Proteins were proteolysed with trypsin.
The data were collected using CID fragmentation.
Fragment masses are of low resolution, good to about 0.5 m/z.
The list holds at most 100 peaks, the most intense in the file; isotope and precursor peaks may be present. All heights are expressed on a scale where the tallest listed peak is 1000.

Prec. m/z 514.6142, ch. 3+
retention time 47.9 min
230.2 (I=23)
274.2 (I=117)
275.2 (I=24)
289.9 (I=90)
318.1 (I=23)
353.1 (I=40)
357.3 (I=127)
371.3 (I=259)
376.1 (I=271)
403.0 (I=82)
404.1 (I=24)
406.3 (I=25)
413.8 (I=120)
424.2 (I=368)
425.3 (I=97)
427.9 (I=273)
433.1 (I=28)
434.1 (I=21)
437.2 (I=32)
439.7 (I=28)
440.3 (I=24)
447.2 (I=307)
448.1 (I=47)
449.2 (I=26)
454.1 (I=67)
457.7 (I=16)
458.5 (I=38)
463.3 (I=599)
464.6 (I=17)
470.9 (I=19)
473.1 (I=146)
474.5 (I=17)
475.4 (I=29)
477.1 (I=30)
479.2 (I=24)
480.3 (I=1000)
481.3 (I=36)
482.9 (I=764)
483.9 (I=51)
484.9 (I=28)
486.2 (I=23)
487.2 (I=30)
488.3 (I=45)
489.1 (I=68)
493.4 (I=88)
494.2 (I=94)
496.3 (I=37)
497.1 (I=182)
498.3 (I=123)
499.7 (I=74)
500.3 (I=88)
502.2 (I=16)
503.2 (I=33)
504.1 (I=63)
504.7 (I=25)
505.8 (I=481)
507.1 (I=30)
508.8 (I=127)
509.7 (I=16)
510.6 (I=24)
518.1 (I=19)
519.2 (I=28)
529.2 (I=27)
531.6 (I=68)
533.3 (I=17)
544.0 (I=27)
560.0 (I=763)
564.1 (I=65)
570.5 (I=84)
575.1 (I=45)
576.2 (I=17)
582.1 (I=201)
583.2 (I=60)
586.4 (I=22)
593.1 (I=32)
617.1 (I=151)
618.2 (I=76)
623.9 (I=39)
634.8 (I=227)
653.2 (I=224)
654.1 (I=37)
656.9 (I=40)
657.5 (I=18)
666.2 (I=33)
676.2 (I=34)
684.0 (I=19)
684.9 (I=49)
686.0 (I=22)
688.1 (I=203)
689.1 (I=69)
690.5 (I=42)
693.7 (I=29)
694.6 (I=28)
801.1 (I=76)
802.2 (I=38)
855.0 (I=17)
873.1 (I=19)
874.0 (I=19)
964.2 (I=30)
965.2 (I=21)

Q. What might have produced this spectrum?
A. (tmt)-GHPGYIAVDEVR - 0.99

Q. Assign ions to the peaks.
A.
m/z 482.9: y(8)^2+
m/z 560.0: y(10)^2+
m/z 463.3: b(7)^2+
m/z 424.2: b(2)
m/z 427.9: b(6)^2+
m/z 371.3: b(5)^2+
m/z 634.8: b(10)^2+
m/z 688.1: y(6)
m/z 617.1: y(5)
m/z 508.8: precursor-18^3+
m/z 274.2: y(2)
m/z 425.3: b(2) isotope
m/z 289.9: b(4)^2+
m/z 570.5: b(9)^2+
m/z 403.0: y(3)
m/z 618.2: y(5) isotope
m/z 689.1: y(6) isotope
m/z 404.1: y(3) isotope

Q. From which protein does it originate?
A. Receptor-type tyrosine-protein phosphatase T (Ptprt, Q99M80), residues 176 to 187.

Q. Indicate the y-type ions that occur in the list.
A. y2, y3, y5, y6, y8 and y10.

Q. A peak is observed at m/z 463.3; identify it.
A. The m/z 463.3 peak is b(7)^2+, meaning the first 7 residues (GHPGYIA), charge 2+.

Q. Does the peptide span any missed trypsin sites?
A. None present.